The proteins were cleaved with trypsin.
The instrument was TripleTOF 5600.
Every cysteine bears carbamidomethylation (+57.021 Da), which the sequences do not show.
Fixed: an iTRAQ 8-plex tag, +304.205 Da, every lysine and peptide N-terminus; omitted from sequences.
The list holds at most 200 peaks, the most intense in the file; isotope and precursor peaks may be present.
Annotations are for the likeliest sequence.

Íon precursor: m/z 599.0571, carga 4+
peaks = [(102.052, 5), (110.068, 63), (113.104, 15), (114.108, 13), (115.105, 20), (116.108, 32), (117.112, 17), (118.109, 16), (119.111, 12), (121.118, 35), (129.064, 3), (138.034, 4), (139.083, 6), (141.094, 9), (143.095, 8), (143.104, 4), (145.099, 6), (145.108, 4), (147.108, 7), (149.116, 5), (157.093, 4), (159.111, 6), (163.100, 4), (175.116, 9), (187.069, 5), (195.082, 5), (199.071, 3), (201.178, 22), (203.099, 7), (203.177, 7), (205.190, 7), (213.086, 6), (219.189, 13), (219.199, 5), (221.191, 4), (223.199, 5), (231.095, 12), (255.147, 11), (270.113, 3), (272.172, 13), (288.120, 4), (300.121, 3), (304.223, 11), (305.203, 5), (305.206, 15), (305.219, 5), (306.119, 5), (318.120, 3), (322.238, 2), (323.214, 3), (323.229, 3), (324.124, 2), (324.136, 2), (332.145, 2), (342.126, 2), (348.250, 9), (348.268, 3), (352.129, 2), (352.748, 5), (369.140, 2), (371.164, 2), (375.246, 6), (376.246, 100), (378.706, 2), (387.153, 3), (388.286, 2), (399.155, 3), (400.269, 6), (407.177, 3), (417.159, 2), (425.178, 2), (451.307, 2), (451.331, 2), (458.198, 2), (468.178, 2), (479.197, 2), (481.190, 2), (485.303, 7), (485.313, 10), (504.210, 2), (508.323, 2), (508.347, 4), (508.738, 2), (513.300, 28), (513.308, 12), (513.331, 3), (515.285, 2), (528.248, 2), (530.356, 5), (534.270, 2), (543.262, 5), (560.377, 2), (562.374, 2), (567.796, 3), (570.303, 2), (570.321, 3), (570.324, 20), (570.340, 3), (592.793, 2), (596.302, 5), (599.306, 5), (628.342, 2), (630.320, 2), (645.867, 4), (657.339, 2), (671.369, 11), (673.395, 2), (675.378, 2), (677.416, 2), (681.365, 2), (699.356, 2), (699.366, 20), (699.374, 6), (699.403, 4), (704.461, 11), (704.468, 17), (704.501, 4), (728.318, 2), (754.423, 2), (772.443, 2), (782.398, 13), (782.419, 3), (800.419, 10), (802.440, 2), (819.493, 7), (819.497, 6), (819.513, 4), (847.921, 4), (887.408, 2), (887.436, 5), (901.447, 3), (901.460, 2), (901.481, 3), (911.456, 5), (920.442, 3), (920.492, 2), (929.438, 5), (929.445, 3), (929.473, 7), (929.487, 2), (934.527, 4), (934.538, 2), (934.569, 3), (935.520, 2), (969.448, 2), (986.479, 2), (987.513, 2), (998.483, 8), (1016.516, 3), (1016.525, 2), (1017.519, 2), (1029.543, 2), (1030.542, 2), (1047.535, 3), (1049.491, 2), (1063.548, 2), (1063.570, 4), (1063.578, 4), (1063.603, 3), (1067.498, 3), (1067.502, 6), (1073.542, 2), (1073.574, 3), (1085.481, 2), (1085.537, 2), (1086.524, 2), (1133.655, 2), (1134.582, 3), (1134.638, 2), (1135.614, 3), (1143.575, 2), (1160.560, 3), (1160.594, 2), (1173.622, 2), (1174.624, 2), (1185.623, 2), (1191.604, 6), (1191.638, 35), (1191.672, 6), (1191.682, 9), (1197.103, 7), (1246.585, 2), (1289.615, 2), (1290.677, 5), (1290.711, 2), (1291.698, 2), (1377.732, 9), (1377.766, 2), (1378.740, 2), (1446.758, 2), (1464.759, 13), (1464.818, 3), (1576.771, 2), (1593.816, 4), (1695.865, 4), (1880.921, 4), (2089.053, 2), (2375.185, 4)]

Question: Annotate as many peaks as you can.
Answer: y1 +R at 175.116 | y2 +P at 272.172 | y3 +K at 704.468 | y4 +D at 819.497 | y5 +D at 934.527 | y6 +E at 1063.570 | y7^2 +A at 567.796 | y8 +G at 1191.638 | y9 +V at 1290.677 | y10 +S at 1377.732 | y11 +S at 1464.759 | y12 +E at 1593.816 | y13^2 +T at 847.921 | y15 +GE at 1880.921 | b1 +A at 376.246 | b2 +H at 513.308 | b3 +G at 570.324 | b4 +E at 699.374 | b5 +T at 800.419 | b6 +E at 929.473 | b10^2 at 630.320 | y2-NH3 at 255.147 | y8-H2O at 1173.622 | y11-H2O at 1446.758 | y12-NH3 at 1576.771 | b4-H2O at 681.365 | b5-H2O at 782.419 | b6-H2O at 911.456 | b7-H2O at 998.483 | b8-H2O at 1085.537 | b8-H2O^2 at 543.262 | b9-H2O^2 at 592.793 | a1 at 348.250 | a2 at 485.313 | precursor^2 at 1197.103 | internal GET at 288.120 | internal GETE at 417.159 | internal HGET at 425.178 | immonium H at 110.068 | reporter at 113.104 | reporter at 114.108 | reporter at 115.105 | reporter at 116.108 | reporter at 117.112 | reporter at 118.109 | reporter at 119.111 | reporter at 121.118 | y8-H2O isotope at 1174.624 | y10 isotope at 1378.740

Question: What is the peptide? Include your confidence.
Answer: AHGETESSVGAEDDKPR (very high)